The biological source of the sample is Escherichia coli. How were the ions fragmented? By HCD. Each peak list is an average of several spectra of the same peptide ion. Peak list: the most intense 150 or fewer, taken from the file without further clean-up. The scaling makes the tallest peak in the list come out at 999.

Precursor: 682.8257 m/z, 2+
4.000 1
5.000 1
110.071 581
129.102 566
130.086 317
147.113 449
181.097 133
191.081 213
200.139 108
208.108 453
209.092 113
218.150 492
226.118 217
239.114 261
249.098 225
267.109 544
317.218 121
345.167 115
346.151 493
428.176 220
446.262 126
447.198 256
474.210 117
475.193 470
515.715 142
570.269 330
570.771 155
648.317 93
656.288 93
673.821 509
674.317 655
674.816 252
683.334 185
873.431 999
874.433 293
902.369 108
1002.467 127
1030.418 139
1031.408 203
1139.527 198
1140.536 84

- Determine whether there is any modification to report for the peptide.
  No, nothing to report.

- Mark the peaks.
  * 147.113 = y1 +K
* 218.150 = y2 +A
* 317.218 = y3 +V
* 446.262 = y4 +E
* 648.317 = y6 +SD
* 873.431 = y8 +PQ
* 1002.467 = y9 +E
* 1139.527 = y10 +H
* 570.269 = y10(2+)
* 226.118 = b2 +QP
* 129.102 = y1-18
* 130.086 = y1-17
* 200.139 = y2-18
* 208.108 = b2-18
* 209.092 = b2-17
* 345.167 = b3-18
* 346.151 = b3-17
* 474.210 = b4-18
* 475.193 = b4-17
* 902.369 = b8-17
* 1030.418 = b9-18
* 1031.408 = b9-17
* 515.715 = b9-18(2+)
* 673.821 = parent-18(2+)
* 674.317 = parent-17(2+)
* 239.114 = internal HE-28
* 249.098 = internal HE-18
* 267.109 = internal HE
* 428.176 = internal PQSD
* 656.288 = internal PQSDEV
* 110.071 = H immonium
* 570.771 = y10(2+)+i
* 674.816 = parent-17(2+)+i
* 874.433 = y8+i
* 1140.536 = y10+i

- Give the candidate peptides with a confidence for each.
  QPHEPQSDEVAK [confident]

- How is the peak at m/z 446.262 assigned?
  The ion y4 gives the peak at m/z 446.262; it corresponds to the last 4 residues (EVAK), charge 1+.